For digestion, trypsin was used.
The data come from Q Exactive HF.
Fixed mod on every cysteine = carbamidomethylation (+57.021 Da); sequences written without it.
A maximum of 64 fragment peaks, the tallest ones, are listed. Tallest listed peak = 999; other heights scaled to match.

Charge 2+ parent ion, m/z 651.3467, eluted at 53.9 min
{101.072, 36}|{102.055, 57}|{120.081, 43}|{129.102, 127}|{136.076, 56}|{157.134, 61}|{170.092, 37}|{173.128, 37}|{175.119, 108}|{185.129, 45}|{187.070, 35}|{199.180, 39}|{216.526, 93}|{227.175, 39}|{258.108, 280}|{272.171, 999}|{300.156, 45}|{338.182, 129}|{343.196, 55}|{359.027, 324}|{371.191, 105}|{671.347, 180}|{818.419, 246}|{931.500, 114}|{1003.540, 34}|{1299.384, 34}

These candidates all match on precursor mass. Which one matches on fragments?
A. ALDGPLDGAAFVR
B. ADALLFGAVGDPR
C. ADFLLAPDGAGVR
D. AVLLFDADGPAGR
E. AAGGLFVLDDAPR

Pick B, ADALLFGAVGDPR.

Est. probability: 99%
Matched peaks:
imm. F	120.081
internal-AL-CO	157.134
y1	175.119
internal-AL	185.129
b2	187.070
internal-LL-CO	199.180
internal-LL	227.175
b3	258.108
y2	272.171
internal-DAL	300.156
a4	343.196
b4	371.191
y7	671.347
y8	818.419
y9	931.500